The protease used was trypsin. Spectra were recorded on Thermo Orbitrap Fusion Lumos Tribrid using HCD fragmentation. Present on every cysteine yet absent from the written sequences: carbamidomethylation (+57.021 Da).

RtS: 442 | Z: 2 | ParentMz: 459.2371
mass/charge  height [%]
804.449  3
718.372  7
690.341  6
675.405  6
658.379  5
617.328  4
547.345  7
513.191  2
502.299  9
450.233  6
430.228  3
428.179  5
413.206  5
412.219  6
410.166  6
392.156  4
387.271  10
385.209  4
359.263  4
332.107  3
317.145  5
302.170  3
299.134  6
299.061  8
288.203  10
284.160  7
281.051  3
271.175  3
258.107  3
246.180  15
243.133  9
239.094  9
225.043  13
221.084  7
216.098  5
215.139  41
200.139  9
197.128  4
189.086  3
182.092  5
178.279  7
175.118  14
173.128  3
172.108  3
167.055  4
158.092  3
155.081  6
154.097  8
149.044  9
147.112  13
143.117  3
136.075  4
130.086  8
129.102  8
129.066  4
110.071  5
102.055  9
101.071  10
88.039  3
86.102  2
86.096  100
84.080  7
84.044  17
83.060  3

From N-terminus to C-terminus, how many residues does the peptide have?
Its length is 8 residues.

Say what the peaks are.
{"imm(Q-NH3)": 84.044, "imm(L/I)": 86.096, "imm(D)": 88.039, "a(1)+": 101.071, "y(1)-NH3+": 158.092, "a(2)+": 172.108, "y(1)+": 175.118, "b(2)-H2O+": 182.092, "y(2)-NH3+": 271.175, "y(2)+": 288.203, "internal TDD": 332.107, "y(3)+": 387.271, "p-H2O++": 450.233, "y(4)+": 502.299, "b(5)-H2O+": 513.191, "y(5)+": 617.328, "y(6)+": 718.372}

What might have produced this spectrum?
QATDDVLR
Match confidence: 99%
Close rivals: none

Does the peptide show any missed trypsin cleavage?
Count: 0.